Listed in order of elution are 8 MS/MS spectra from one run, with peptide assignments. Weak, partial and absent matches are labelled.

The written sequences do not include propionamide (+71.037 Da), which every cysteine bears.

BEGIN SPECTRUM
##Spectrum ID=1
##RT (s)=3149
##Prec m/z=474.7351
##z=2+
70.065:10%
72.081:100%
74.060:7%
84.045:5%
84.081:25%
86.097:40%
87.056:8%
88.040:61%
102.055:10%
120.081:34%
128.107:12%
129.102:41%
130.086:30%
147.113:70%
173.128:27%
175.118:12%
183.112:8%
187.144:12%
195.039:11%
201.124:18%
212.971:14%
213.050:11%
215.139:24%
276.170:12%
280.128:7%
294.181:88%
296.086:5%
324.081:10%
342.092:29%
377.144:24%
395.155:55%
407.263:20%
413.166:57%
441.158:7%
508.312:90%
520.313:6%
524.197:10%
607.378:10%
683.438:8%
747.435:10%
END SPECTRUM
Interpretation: DN(-nh3)EVTLFK (0.75)
Assignments:
72.081  Imm-V
508.312  y(4)
294.181  y(2)
147.113  y(1)
88.040  a(1)
413.166  a(4)
129.102  y(1)-H2O
86.097  Imm-L/I
120.081  Imm-F
130.086  y(1)-NH3
342.092  b(3)
173.128  VT-CO internal
84.081  Imm-K-NH3
215.139  TL internal
407.263  y(3)
201.124  VT internal
276.170  y(2)-H2O
187.144  TL-CO internal
213.050  b(2)
195.039  b(2)-H2O
102.055  Imm-E
607.378  y(5)
324.081  b(3)-H2O
524.197  b(5)-H2O
183.112  VT-H2O internal
74.060  Imm-T
441.158  b(4)
84.045  Imm-E-H2O

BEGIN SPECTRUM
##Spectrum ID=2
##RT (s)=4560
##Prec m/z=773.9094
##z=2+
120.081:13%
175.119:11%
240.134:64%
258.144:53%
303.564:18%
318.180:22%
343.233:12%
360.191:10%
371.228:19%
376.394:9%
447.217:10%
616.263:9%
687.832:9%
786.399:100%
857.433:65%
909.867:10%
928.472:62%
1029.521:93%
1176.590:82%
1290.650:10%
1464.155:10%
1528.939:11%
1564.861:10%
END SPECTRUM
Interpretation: GSLLFTAAPLEEE(me)R (0.80) / GSLLFTAAPLEE(me)ER (0.10)
Assignments (first sequence):
786.399  y(6)
1029.521  y(9)
1176.590  y(10)
857.433  y(7)
240.134  b(3)-H2O
928.472  y(8)
258.144  b(3)
318.180  y(2)
371.228  b(4)
120.081  Imm-F
343.233  a(4)
175.119  y(1)
447.217  y(3)

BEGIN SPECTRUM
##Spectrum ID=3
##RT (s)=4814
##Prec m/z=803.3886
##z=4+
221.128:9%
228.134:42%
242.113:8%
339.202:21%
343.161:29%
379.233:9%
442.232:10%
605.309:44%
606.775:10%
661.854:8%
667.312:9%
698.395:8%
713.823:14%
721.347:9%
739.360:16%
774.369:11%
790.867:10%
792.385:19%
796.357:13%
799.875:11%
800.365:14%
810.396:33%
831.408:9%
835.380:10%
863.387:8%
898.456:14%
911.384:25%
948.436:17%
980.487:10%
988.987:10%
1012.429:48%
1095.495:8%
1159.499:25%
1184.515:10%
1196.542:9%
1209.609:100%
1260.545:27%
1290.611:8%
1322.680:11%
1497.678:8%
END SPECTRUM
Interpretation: NLDVVFMAHPSQEN(deam)AAYLPDVAEHDVTVK (0.60) / NLDVVFMAHPSQ(deam)ENAAYLPDVAEHDVTVK (0.20) / NLDVVFMAHPSQENAAYLPDVAEHDVTVK isolated at M+1 (0.05)
Assignments (first sequence):
1209.609  y(11)
605.309  y(11)(2+)
228.134  b(2)
810.396  y(7)-NH3
343.161  b(3)
898.456  y(8)
774.369  y(21)(3+)
1322.680  y(12)
442.232  b(4)
980.487  y(9)-NH3
667.312  y(18)(3+)
661.854  y(12)(2+)
698.395  y(6)
863.387  b(16)(2+)

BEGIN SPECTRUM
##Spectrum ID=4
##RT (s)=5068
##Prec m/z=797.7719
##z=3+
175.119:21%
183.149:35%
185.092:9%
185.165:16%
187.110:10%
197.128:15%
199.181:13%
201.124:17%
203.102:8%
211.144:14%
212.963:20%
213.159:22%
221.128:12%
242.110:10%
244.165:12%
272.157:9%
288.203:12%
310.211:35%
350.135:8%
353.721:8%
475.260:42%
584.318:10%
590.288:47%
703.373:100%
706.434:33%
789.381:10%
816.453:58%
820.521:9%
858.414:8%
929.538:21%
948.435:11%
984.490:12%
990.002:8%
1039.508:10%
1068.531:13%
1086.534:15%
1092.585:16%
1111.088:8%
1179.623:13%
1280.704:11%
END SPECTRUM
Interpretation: VLPIPVLSDNYSYLIIDTQAR isolated at M+1 (0.99)
Assignments:
703.373  y(6)
816.453  y(7)
590.288  y(5)
475.260  y(4)
183.149  LP-CO internal
310.211  b(3)
213.159  b(2)
175.119  y(1)
929.538  y(8)
201.124  LS internal
1092.585  y(9)
185.165  a(2)
197.128  PV internal
211.144  LP internal
1179.623  y(10)
984.490  y(17)(2+)

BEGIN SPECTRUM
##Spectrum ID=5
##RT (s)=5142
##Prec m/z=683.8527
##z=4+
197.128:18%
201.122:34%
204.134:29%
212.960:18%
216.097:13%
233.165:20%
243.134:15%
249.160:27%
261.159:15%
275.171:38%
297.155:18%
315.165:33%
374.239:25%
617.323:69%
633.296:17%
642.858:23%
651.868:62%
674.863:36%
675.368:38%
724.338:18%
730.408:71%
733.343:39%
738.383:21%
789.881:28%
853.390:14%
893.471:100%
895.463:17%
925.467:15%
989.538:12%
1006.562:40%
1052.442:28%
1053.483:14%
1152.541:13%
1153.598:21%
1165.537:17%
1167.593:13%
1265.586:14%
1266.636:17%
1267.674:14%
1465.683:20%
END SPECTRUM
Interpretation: no reliable match

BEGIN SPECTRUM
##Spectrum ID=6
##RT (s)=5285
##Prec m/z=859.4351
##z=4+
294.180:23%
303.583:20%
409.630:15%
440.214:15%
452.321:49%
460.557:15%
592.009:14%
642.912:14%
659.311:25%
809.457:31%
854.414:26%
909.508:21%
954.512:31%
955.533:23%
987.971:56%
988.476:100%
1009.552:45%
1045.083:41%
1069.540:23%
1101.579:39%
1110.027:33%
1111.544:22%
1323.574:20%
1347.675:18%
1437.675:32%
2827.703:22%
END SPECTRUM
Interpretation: KPLIPFEEFINEPLNDVLEMDKDYTFFK isolated at M+3 (0.85)
Assignments:
988.476  y(16)(2+) isotope
987.971  y(16)(2+)
452.321  b(4)
1101.579  b(9)
954.512  b(8)
854.414  prec-NH3(4+)
294.180  y(2)
1069.540  y(26)(3+)
1323.574  y(10)
440.214  PLND internal

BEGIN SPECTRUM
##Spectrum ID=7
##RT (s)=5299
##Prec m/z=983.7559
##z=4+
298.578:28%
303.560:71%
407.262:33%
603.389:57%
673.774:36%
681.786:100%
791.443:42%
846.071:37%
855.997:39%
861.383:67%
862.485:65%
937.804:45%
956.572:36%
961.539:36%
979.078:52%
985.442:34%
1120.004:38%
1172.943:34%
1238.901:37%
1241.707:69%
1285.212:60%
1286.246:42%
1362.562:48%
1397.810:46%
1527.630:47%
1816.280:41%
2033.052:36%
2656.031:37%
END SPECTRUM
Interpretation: RM(ox)DGASGGLGSGDNAPTTEALFVALGAGVTALSHPLLYVK isolated at M+2 (0.60)
Assignments:
681.786  b(15)(2+)
861.383  b(9)
1362.562  b(15)
1397.810  y(13)

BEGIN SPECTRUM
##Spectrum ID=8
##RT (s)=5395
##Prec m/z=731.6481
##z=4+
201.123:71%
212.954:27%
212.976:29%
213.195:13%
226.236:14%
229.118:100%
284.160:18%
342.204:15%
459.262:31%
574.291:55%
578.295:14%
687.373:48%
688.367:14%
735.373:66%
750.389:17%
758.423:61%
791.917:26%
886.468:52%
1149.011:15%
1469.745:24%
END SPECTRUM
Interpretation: DLIPSVFFPHSQTLIDLLQALDVANR isolated at M+1 (0.90)
Assignments:
229.118  b(2)
201.123  a(2)
735.373  b(13)(2+)
758.423  y(7)
574.291  y(5)
886.468  y(8)
687.373  y(6)
459.262  y(4)
791.917  b(14)(2+)
1469.745  b(13)
284.160  PSV internal
342.204  b(3)
578.295  PSVFF internal

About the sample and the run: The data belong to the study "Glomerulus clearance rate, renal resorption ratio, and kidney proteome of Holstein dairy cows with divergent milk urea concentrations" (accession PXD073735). The sample under study is from Bos taurus. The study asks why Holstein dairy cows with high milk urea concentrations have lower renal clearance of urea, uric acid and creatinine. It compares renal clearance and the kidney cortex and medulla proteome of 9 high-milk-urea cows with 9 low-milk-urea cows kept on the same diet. Proteins were proteolysed with trypsin. Analysis was carried out on Q Exactive HF.